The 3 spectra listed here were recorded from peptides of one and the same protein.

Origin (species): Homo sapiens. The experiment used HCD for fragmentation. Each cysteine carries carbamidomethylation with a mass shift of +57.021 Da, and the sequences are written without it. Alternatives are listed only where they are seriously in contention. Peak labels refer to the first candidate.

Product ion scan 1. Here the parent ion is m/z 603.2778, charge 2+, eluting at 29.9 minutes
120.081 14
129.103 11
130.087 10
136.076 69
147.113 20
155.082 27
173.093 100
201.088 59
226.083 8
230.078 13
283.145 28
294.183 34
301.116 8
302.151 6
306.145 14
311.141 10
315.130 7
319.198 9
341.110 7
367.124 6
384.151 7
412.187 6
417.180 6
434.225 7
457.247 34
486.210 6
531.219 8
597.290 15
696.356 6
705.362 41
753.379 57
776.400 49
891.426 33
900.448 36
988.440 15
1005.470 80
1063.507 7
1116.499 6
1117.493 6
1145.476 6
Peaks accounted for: 147.11 = y1; 294.18 = y2; 457.25 = y3; 705.36 = y5; 776.40 = y6; 891.43 = y7; 1005.47 = y8; 201.09 = b2; 315.13 = b3; 129.10 = y1-H2O; 130.09 = y1-NH3; 988.44 = y8-NH3; 1116.50 = y9-H2O; 1117.49 = y9-NH3; 173.09 = a2; 230.08 = internal NN[Deamidated]; 283.15 = internal FY-CO; 301.12 = internal NN[Deamidated]A; 311.14 = internal FY; 412.19 = internal TFY; 120.08 = F immonium; 136.08 = Y immonium
Candidates, best first:
#1 AENN[Deamidated]ATFYFK 99%

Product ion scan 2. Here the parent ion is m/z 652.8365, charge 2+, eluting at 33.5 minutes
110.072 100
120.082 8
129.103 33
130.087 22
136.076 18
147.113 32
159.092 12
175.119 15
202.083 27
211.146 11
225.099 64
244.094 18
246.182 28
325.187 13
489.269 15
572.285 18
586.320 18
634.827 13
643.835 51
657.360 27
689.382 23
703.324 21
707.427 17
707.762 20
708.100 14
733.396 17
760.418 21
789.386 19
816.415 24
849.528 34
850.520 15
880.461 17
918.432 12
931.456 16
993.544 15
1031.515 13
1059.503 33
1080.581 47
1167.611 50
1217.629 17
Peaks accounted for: 147.11 = y1; 246.18 = y2; 489.27 = y4; 733.40 = y6; 880.46 = y7; 993.54 = y8; 1080.58 = y9; 1167.61 = y10; 225.10 = b2; 572.29 = b5; 703.32 = b6; 816.42 = b7; 1059.50 = b9; 129.10 = y1-H2O; 130.09 = y1-NH3; 643.84 = p-H2O²⁺; 244.09 = internal NE; 110.07 = H immonium; 120.08 = F immonium
Candidates, best first:
#1 HSSLFMLNEVK 99%

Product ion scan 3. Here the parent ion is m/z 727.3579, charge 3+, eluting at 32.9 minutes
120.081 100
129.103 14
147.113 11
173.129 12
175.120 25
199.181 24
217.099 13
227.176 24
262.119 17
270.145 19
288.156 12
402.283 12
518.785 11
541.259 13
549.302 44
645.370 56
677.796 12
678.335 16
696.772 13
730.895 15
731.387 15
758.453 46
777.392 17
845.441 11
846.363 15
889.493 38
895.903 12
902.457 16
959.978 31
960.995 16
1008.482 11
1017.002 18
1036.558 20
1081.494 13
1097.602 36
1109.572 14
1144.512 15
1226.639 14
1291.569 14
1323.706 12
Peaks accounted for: 175.12 = y1; 402.28 = y3; 645.37 = y5; 758.45 = y6; 889.49 = y7; 1036.56 = y8; 518.79 = y8²⁺; 1323.71 = y11; 730.90 = y12²⁺; 845.44 = y14²⁺; 902.46 = y15²⁺; 959.98 = y16²⁺; 1017.00 = y17²⁺; 678.34 = y17³⁺; 262.12 = b2; 1144.51 = b10; 1291.57 = b11; 1008.48 = y17-NH3²⁺; 270.15 = internal SSL-H2O; 288.16 = internal SSL; 120.08 = F immonium
Candidates, best first:
#1 FNN[Deamidated]NTQHSSLFMLNEVKR 85%
#2 FNNN[Deamidated]TQHSSLFMLNEVKR 10%
Too few site-determining ions to place the modification firmly.

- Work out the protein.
  Kininogen-1 (KNG1, P01042).

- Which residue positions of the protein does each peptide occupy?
  FNNNTQHSSLFMLNEVKR (167-184), HSSLFMLNEVK (173-183), AENNATFYFK (291-300).

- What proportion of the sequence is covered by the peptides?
  Coverage = 28/644 residues = 4%.